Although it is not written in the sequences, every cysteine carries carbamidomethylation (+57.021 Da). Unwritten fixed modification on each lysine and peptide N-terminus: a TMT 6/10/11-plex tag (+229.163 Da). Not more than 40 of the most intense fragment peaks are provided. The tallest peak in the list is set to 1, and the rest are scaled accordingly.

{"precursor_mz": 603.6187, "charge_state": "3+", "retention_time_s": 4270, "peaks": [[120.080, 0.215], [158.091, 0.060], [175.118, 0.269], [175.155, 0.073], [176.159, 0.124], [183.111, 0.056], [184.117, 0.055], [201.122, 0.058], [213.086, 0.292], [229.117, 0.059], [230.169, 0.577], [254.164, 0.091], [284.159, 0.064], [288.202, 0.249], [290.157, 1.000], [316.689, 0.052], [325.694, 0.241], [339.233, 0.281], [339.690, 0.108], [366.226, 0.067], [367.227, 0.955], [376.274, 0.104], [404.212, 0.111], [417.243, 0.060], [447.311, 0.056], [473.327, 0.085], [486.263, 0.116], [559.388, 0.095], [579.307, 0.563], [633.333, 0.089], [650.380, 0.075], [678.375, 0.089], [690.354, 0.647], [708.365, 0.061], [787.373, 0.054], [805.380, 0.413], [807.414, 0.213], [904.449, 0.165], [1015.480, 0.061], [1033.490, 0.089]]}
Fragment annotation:
ion	m/z
immonium F	120.080
y1-NH3	158.091
y1	175.118
b1^2	184.117
int(VE-CO)	201.122
int(PD)	213.086
int(VE)	229.117
whole tag	230.169
y2	288.202
b3^2	290.157
a1	339.233
b4^2	339.690
b1	367.227
b5^2	404.212
y3	417.243
y4-H3PO4	486.263
b3	579.307
y5-H3PO4	633.333
a4	650.380
b4	678.375
y6-H3PO4	690.354
y7-H3PO4	805.380
b5	807.414
y8-H3PO4	904.449
y9-H3PO4	1033.490
Matches:
#1 HPDVEVDGFS[Phospho]ELR (secure, 99%)
Mods: phosphorylation on S10
Theoretical neutral mass: 1807.8345 Da
Neutral mass: 1807.834 Da
Order not shown by the fragments: P2-D3, V6-S10

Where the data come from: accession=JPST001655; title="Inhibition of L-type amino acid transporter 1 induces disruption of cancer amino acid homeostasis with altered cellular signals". The sample was taken from Homo sapiens. Recorded for this sample: material: biliary tract cancer cells; strain: KKU-055; time: 30 min; extract: Fe(III)-IMAC phosphopeptide enrichment. Proteins were proteolysed with trypsin. The measurements were made on Q Exactive.